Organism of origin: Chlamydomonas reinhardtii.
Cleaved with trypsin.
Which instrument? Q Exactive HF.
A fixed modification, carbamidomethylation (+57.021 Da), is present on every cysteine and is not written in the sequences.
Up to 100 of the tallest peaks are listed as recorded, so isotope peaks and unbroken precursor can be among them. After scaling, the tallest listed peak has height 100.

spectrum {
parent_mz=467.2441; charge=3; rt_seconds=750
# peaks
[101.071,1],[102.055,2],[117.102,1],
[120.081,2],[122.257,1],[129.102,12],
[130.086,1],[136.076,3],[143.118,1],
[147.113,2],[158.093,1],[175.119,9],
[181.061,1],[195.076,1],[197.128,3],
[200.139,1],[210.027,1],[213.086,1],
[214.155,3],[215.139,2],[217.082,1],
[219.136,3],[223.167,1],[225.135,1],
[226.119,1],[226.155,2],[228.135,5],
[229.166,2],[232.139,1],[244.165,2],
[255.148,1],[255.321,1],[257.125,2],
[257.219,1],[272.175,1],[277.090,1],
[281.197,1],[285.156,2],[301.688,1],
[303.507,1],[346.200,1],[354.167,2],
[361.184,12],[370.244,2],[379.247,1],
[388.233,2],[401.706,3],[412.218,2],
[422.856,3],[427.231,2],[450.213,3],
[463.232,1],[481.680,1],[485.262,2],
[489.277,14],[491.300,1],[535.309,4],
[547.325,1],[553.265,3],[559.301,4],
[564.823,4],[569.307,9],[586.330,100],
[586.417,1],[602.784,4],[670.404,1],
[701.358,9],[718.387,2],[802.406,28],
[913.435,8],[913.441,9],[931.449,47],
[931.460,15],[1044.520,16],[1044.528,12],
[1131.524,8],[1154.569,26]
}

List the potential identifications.
AGVQIETDPKADR
Assignment confidence: firm

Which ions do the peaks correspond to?
101.07 a_2, 102.06 imm(E), 158.09 y_1-17, 175.12 y_1, 200.14 a_3, 213.09 internal DP, 217.08 internal TD, 226.16 internal PK, 228.14 b_3, 285.16 y_5-17^2+, 361.18 y_3, 401.71 y_7^2+, 412.22 internal DPKA, 489.28 y_4, 569.31 y_5-17, 586.33 y_5, 701.36 y_6, 802.41 y_7, 913.44 y_8-18, 931.45 y_8, 1044.53 y_9

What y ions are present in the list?
y1, y3, y4, y5, y6, y7, y8 and y9.